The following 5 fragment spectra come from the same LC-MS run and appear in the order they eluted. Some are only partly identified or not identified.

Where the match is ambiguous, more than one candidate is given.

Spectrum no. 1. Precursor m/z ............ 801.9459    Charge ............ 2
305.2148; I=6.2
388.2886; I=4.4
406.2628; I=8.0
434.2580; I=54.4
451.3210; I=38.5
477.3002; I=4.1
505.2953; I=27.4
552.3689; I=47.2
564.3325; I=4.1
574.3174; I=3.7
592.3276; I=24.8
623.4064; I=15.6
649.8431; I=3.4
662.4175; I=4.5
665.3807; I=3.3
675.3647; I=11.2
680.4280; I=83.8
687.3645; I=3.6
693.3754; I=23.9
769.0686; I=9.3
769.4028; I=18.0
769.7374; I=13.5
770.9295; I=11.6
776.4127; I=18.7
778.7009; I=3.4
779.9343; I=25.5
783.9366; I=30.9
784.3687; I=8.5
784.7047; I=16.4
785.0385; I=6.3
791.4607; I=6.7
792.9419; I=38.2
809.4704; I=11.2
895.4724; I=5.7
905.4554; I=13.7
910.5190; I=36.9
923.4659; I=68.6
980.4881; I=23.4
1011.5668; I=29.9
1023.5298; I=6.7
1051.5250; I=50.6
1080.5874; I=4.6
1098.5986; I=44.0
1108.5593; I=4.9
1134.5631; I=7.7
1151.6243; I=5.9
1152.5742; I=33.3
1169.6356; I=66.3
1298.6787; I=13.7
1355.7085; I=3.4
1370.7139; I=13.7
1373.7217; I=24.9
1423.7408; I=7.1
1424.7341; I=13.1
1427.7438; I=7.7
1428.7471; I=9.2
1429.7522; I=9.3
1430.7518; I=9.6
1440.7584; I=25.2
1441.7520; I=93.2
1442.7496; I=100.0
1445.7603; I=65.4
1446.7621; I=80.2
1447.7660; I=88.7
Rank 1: [TMTpro]-EASTTEGATK[TMTpro]
Reliability: very strong
Not ruled out: none close
PTMs: a TMTpro tag on the N-terminus and a TMTpro tag on K10
Theoretical neutral mass: 1601.8758 Da
Intensity explained: 53%
Labelled peaks:
305.2148; I=6.2 = whole tag
388.2886; I=4.4 = ?
406.2628; I=8.0 = a1
434.2580; I=54.4 = b1
451.3210; I=38.5 = y1
477.3002; I=4.1 = a2
505.2953; I=27.4 = b2
552.3689; I=47.2 = y2
564.3325; I=4.1 = a3
574.3174; I=3.7 = b3-H2O
592.3276; I=24.8 = b3
623.4064; I=15.6 = y3
649.8431; I=3.4 = ?
662.4175; I=4.5 = y4-H2O
665.3807; I=3.3 = a4
675.3647; I=11.2 = b4-H2O
680.4280; I=83.8 = y4
687.3645; I=3.6 = ?
693.3754; I=23.9 = b4
769.0686; I=9.3 = ?
769.4028; I=18.0 = ?
769.7374; I=13.5 = ?
770.9295; I=11.6 = ?
776.4127; I=18.7 = b5-H2O
778.7009; I=3.4 = ?
779.9343; I=25.5 = ?
783.9366; I=30.9 = ?
784.3687; I=8.5 = ?
784.7047; I=16.4 = ?
785.0385; I=6.3 = ?
791.4607; I=6.7 = y5-H2O
792.9419; I=38.2 = parent-H2O++
809.4704; I=11.2 = y5
895.4724; I=5.7 = a6
905.4554; I=13.7 = b6-H2O
910.5190; I=36.9 = y6
923.4659; I=68.6 = b6
980.4881; I=23.4 = b7
1011.5668; I=29.9 = y7
1023.5298; I=6.7 = a8
1051.5250; I=50.6 = b8
1080.5874; I=4.6 = y8-H2O
1098.5986; I=44.0 = y8
1108.5593; I=4.9 = ?
1134.5631; I=7.7 = b9-H2O
1151.6243; I=5.9 = y9-H2O
1152.5742; I=33.3 = b9
1169.6356; I=66.3 = y9
1298.6787; I=13.7 = ?
1355.7085; I=3.4 = ?
1370.7139; I=13.7 = ?
1373.7217; I=24.9 = ?
1423.7408; I=7.1 = ?
1424.7341; I=13.1 = ?
1427.7438; I=7.7 = ?
1428.7471; I=9.2 = ?
1429.7522; I=9.3 = ?
1430.7518; I=9.6 = ?
1440.7584; I=25.2 = ?
1441.7520; I=93.2 = ?
1442.7496; I=100.0 = ?
1445.7603; I=65.4 = ?
1446.7621; I=80.2 = ?
1447.7660; I=88.7 = ?

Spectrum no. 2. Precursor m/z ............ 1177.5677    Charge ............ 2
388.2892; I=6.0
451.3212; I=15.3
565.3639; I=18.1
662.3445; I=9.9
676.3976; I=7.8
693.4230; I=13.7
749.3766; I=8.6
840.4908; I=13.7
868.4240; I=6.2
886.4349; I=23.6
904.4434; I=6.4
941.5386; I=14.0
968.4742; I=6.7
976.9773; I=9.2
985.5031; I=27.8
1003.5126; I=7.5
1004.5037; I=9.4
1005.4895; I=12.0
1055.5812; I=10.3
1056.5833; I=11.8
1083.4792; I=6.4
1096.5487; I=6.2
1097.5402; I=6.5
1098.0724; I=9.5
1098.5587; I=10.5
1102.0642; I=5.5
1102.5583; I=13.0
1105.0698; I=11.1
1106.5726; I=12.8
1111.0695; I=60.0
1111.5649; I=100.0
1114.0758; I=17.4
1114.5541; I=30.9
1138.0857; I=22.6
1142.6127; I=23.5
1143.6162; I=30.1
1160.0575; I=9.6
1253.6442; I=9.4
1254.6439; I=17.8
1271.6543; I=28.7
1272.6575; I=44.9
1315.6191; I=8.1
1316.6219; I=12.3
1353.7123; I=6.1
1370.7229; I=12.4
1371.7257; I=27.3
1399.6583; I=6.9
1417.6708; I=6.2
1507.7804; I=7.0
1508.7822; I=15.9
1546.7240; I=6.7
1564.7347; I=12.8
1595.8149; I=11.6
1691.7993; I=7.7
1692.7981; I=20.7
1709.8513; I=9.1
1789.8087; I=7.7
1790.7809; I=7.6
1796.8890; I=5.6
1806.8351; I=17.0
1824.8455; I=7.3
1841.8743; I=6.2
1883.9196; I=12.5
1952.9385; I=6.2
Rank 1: [TMTpro]-SSSNS[Phospho]HVESNTFQNK[TMTpro]
Reliability: very weak
Not ruled out: [TMTpro]-SSS[Phospho]NSHVESNTFQNK[TMTpro], very weak; [TMTpro]-SS[Phospho]SNSHVESNTFQNK[TMTpro], very weak; [TMTpro]-S[Phospho]SSNSHVESNTFQNK[TMTpro], very weak
Same sequence; the site is what is uncertain.
Labelled peaks for the leading candidate:
388.2892; I=6.0 = ?
451.3212; I=15.3 = y1
565.3639; I=18.1 = y2
662.3445; I=9.9 = b4-H2O
676.3976; I=7.8 = y3-NH3
693.4230; I=13.7 = y3
749.3766; I=8.6 = b5-H3PO4
840.4908; I=13.7 = y4
868.4240; I=6.2 = ?
886.4349; I=23.6 = b6-H3PO4
904.4434; I=6.4 = ?
941.5386; I=14.0 = y5
968.4742; I=6.7 = ?
976.9773; I=9.2 = ?
985.5031; I=27.8 = b7-H3PO4
1003.5126; I=7.5 = ?
1004.5037; I=9.4 = ?
1005.4895; I=12.0 = ?
1055.5812; I=10.3 = y6
1056.5833; I=11.8 = y6 13C
1083.4792; I=6.4 = b7
1096.5487; I=6.2 = ?
1097.5402; I=6.5 = ?
1098.0724; I=9.5 = ?
1098.5587; I=10.5 = ?
1102.0642; I=5.5 = ?
1102.5583; I=13.0 = ?
1105.0698; I=11.1 = ?
1106.5726; I=12.8 = ?
1111.0695; I=60.0 = ?
1111.5649; I=100.0 = ?
1114.0758; I=17.4 = ?
1114.5541; I=30.9 = b8-H3PO4
1138.0857; I=22.6 = ?
1142.6127; I=23.5 = y7
1143.6162; I=30.1 = y7 13C
1160.0575; I=9.6 = ?
1253.6442; I=9.4 = y8-H2O
1254.6439; I=17.8 = ?
1271.6543; I=28.7 = y8
1272.6575; I=44.9 = ?
1315.6191; I=8.1 = b10-H3PO4
1316.6219; I=12.3 = b10-H3PO4 13C
1353.7123; I=6.1 = ?
1370.7229; I=12.4 = y9
1371.7257; I=27.3 = ?
1399.6583; I=6.9 = ?
1417.6708; I=6.2 = ?
1507.7804; I=7.0 = y10
1508.7822; I=15.9 = ?
1546.7240; I=6.7 = ?
1564.7347; I=12.8 = ?
1595.8149; I=11.6 = ?
1691.7993; I=7.7 = b13-H3PO4
1692.7981; I=20.7 = ?
1709.8513; I=9.1 = ?
1789.8087; I=7.7 = ?
1790.7809; I=7.6 = ?
1796.8890; I=5.6 = ?
1806.8351; I=17.0 = ?
1824.8455; I=7.3 = ?
1841.8743; I=6.2 = ?
1883.9196; I=12.5 = ?
1952.9385; I=6.2 = ?

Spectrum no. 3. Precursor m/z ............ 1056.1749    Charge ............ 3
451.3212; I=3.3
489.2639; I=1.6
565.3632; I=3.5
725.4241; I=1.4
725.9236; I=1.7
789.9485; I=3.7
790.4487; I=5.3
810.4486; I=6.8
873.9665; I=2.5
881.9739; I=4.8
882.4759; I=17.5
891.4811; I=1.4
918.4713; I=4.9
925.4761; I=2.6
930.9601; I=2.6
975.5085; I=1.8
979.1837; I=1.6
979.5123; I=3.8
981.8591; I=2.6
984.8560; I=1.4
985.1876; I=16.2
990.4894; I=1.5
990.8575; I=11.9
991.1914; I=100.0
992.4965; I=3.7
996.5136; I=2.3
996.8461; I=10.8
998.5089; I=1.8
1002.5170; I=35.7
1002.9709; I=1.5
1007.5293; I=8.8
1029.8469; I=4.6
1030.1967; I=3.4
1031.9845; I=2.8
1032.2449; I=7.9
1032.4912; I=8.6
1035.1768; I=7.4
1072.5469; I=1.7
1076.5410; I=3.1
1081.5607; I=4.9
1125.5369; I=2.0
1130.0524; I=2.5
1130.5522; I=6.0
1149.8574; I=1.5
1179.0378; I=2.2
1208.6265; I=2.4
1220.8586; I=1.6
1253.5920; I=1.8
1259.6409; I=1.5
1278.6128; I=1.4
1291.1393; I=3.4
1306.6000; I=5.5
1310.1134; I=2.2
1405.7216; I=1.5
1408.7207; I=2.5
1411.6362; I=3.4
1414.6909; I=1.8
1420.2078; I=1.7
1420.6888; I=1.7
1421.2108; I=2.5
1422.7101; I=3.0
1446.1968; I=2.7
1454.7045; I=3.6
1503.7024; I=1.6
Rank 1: [TMTpro]-NNRNDK[TMTpro]VES[Phospho]DS[Phospho]TIDNMNK[TMTpro]
Reliability: weak
Not ruled out: [TMTpro]-NNRNDK[TMTpro]VES[Phospho]DST[Phospho]IDNMNK[TMTpro], very weak
Same sequence; the site is what is uncertain.
Labelled peaks for the leading candidate:
451.3212; I=3.3 = y1
489.2639; I=1.6 = ?
565.3632; I=3.5 = y2
725.4241; I=1.4 = b7++
725.9236; I=1.7 = b7++ 13C
789.9485; I=3.7 = b8++
790.4487; I=5.3 = b8++ 13C
810.4486; I=6.8 = y4
873.9665; I=2.5 = ?
881.9739; I=4.8 = b10-H3PO4++
882.4759; I=17.5 = ?
891.4811; I=1.4 = ?
918.4713; I=4.9 = b5
925.4761; I=2.6 = y5
930.9601; I=2.6 = b10++
975.5085; I=1.8 = ?
979.1837; I=1.6 = ?
979.5123; I=3.8 = ?
981.8591; I=2.6 = ?
984.8560; I=1.4 = ?
985.1876; I=16.2 = ?
990.4894; I=1.5 = ?
990.8575; I=11.9 = ?
991.1914; I=100.0 = ?
992.4965; I=3.7 = ?
996.5136; I=2.3 = ?
996.8461; I=10.8 = ?
998.5089; I=1.8 = ?
1002.5170; I=35.7 = ?
1002.9709; I=1.5 = ?
1007.5293; I=8.8 = ?
1029.8469; I=4.6 = ?
1030.1967; I=3.4 = ?
1031.9845; I=2.8 = ?
1032.2449; I=7.9 = ?
1032.4912; I=8.6 = ?
1035.1768; I=7.4 = ?
1072.5469; I=1.7 = b13-H3PO4++
1076.5410; I=3.1 = ?
1081.5607; I=4.9 = ?
1125.5369; I=2.0 = ?
1130.0524; I=2.5 = b14-H3PO4++
1130.5522; I=6.0 = b14-H3PO4++ 13C
1149.8574; I=1.5 = ?
1179.0378; I=2.2 = b14++
1208.6265; I=2.4 = y8-H3PO4
1220.8586; I=1.6 = ?
1253.5920; I=1.8 = ?
1259.6409; I=1.5 = ?
1278.6128; I=1.4 = ?
1291.1393; I=3.4 = ?
1306.6000; I=5.5 = y8
1310.1134; I=2.2 = ?
1405.7216; I=1.5 = ?
1408.7207; I=2.5 = ?
1411.6362; I=3.4 = ?
1414.6909; I=1.8 = ?
1420.2078; I=1.7 = ?
1420.6888; I=1.7 = ?
1421.2108; I=2.5 = ?
1422.7101; I=3.0 = ?
1446.1968; I=2.7 = ?
1454.7045; I=3.6 = ?
1503.7024; I=1.6 = ?

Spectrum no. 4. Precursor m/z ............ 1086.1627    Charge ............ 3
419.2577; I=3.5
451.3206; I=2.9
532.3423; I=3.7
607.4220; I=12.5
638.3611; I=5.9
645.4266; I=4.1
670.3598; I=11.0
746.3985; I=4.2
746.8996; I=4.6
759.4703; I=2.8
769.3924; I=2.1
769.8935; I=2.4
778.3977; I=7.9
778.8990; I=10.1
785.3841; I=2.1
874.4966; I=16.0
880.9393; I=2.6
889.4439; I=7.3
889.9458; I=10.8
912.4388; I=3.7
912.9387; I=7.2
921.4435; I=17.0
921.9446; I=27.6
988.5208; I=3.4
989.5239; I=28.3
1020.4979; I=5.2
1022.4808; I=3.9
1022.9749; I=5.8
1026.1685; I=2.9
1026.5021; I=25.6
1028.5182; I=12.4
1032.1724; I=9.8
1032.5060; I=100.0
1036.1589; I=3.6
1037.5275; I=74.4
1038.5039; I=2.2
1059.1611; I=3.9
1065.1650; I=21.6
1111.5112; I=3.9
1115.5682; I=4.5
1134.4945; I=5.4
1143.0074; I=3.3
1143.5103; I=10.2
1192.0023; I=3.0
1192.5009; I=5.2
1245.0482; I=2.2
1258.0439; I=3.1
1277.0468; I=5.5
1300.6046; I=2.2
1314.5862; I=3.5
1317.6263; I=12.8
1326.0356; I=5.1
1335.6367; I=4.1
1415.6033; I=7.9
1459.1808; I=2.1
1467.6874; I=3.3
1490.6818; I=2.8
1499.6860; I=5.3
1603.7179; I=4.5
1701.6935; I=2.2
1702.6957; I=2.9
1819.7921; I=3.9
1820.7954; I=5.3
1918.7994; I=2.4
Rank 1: [TMTpro]-NILNDDGS[Phospho]SDGNDTDVHSM[Oxidation]FDRK[TMTpro]
Reliability: strong
Not ruled out: none close
PTMs: a TMTpro tag on the N-terminus, phosphorylation on S8, oxidation on M19 and a TMTpro tag on K23
Theoretical neutral mass: 3255.4637 Da
Intensity explained: 44%
Labelled peaks:
419.2577; I=3.5 = b1
451.3206; I=2.9 = y1
532.3423; I=3.7 = b2
607.4220; I=12.5 = y2
638.3611; I=5.9 = y8-CH4SO++
645.4266; I=4.1 = b3
670.3598; I=11.0 = y8++
746.3985; I=4.2 = y10-CH4SO++
746.8996; I=4.6 = y10-CH4SO++ 13C
759.4703; I=2.8 = b4
769.3924; I=2.1 = y10-H2O++
769.8935; I=2.4 = y10-H2O++ 13C
778.3977; I=7.9 = y10++
778.8990; I=10.1 = y10++ 13C
785.3841; I=2.1 = ?
874.4966; I=16.0 = b5
880.9393; I=2.6 = ?
889.4439; I=7.3 = y13-CH4SO++
889.9458; I=10.8 = y13-CH4SO++ 13C
912.4388; I=3.7 = y13-H2O++
912.9387; I=7.2 = y13-NH3++
921.4435; I=17.0 = y13++
921.9446; I=27.6 = y13++ 13C
988.5208; I=3.4 = ?
989.5239; I=28.3 = b6
1020.4979; I=5.2 = ?
1022.4808; I=3.9 = y15++
1022.9749; I=5.8 = y15++ 13C
1026.1685; I=2.9 = ?
1026.5021; I=25.6 = ?
1028.5182; I=12.4 = ?
1032.1724; I=9.8 = ?
1032.5060; I=100.0 = ?
1036.1589; I=3.6 = ?
1037.5275; I=74.4 = ?
1038.5039; I=2.2 = ?
1059.1611; I=3.9 = ?
1065.1650; I=21.6 = ?
1111.5112; I=3.9 = ?
1115.5682; I=4.5 = b8-H3PO4
1134.4945; I=5.4 = ?
1143.0074; I=3.3 = y18-H3PO4++
1143.5103; I=10.2 = ?
1192.0023; I=3.0 = y18++
1192.5009; I=5.2 = y18++ 13C
1245.0482; I=2.2 = ?
1258.0439; I=3.1 = ?
1277.0468; I=5.5 = ?
1300.6046; I=2.2 = ?
1314.5862; I=3.5 = ?
1317.6263; I=12.8 = b10-H3PO4
1326.0356; I=5.1 = ?
1335.6367; I=4.1 = ?
1415.6033; I=7.9 = b10
1459.1808; I=2.1 = ?
1467.6874; I=3.3 = ?
1490.6818; I=2.8 = ?
1499.6860; I=5.3 = ?
1603.7179; I=4.5 = b13-H3PO4
1701.6935; I=2.2 = b13
1702.6957; I=2.9 = b13 13C
1819.7921; I=3.9 = b15-H3PO4
1820.7954; I=5.3 = b15-H3PO4 13C
1918.7994; I=2.4 = ?

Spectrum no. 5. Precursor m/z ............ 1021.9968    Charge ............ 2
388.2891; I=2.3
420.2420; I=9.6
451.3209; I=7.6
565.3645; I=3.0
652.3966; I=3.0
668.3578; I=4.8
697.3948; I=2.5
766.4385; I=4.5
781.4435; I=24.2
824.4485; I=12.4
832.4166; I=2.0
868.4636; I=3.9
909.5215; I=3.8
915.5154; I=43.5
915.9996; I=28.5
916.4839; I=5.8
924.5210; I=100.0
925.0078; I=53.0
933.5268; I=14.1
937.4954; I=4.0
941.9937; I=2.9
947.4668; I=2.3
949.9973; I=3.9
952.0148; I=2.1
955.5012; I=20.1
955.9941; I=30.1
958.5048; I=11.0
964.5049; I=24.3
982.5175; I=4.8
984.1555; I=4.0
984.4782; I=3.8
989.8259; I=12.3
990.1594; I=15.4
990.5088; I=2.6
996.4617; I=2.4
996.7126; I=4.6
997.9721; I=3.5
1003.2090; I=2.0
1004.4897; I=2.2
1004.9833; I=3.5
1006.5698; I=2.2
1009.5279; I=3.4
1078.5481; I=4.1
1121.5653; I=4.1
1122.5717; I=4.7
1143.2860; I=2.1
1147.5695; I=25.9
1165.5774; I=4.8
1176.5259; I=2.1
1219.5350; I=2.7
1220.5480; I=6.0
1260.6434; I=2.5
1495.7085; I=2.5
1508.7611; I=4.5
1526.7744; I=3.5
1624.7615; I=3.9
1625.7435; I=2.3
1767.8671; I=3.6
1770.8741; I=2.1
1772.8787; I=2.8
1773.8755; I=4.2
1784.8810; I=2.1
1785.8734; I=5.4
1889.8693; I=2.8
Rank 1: [TMTpro]-DIYQPS[Phospho]SS[Phospho]LHK[TMTpro]
Reliability: weak
Not ruled out: [TMTpro]-DIYQPSS[Phospho]S[Phospho]LHK[TMTpro], weak
Same sequence; the site is what is uncertain.
Labelled peaks for the leading candidate:
388.2891; I=2.3 = ?
420.2420; I=9.6 = b1
451.3209; I=7.6 = y1
565.3645; I=3.0 = ?
652.3966; I=3.0 = ?
668.3578; I=4.8 = ?
697.3948; I=2.5 = ?
766.4385; I=4.5 = ?
781.4435; I=24.2 = ?
824.4485; I=12.4 = b4
832.4166; I=2.0 = ?
868.4636; I=3.9 = y4
909.5215; I=3.8 = ?
915.5154; I=43.5 = ?
915.9996; I=28.5 = ?
916.4839; I=5.8 = ?
924.5210; I=100.0 = ?
925.0078; I=53.0 = ?
933.5268; I=14.1 = ?
937.4954; I=4.0 = ?
941.9937; I=2.9 = ?
947.4668; I=2.3 = ?
949.9973; I=3.9 = ?
952.0148; I=2.1 = ?
955.5012; I=20.1 = y5
955.9941; I=30.1 = ?
958.5048; I=11.0 = ?
964.5049; I=24.3 = ?
982.5175; I=4.8 = ?
984.1555; I=4.0 = ?
984.4782; I=3.8 = ?
989.8259; I=12.3 = ?
990.1594; I=15.4 = ?
990.5088; I=2.6 = ?
996.4617; I=2.4 = ?
996.7126; I=4.6 = ?
997.9721; I=3.5 = ?
1003.2090; I=2.0 = ?
1004.4897; I=2.2 = ?
1004.9833; I=3.5 = ?
1006.5698; I=2.2 = ?
1009.5279; I=3.4 = ?
1078.5481; I=4.1 = ?
1121.5653; I=4.1 = y7-H3PO4
1122.5717; I=4.7 = y7-H3PO4 13C
1143.2860; I=2.1 = ?
1147.5695; I=25.9 = ?
1165.5774; I=4.8 = ?
1176.5259; I=2.1 = ?
1219.5350; I=2.7 = ?
1220.5480; I=6.0 = ?
1260.6434; I=2.5 = ?
1495.7085; I=2.5 = ?
1508.7611; I=4.5 = ?
1526.7744; I=3.5 = ?
1624.7615; I=3.9 = ?
1625.7435; I=2.3 = ?
1767.8671; I=3.6 = ?
1770.8741; I=2.1 = ?
1772.8787; I=2.8 = ?
1773.8755; I=4.2 = ?
1784.8810; I=2.1 = ?
1785.8734; I=5.4 = ?
1889.8693; I=2.8 = ?

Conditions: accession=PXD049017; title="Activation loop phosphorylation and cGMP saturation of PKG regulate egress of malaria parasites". The material is from Plasmodium falciparum 3D7. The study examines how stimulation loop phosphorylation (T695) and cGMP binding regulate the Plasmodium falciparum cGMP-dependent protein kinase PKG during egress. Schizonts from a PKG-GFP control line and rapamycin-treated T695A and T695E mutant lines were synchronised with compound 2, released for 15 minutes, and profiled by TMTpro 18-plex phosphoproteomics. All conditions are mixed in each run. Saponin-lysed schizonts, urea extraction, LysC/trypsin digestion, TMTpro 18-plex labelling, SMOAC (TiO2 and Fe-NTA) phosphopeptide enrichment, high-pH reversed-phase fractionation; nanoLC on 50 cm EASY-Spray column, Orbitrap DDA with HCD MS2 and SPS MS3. Cleavage enzyme: trypsin. Precursors were fragmented using CID; instrument: Orbitrap Eclipse.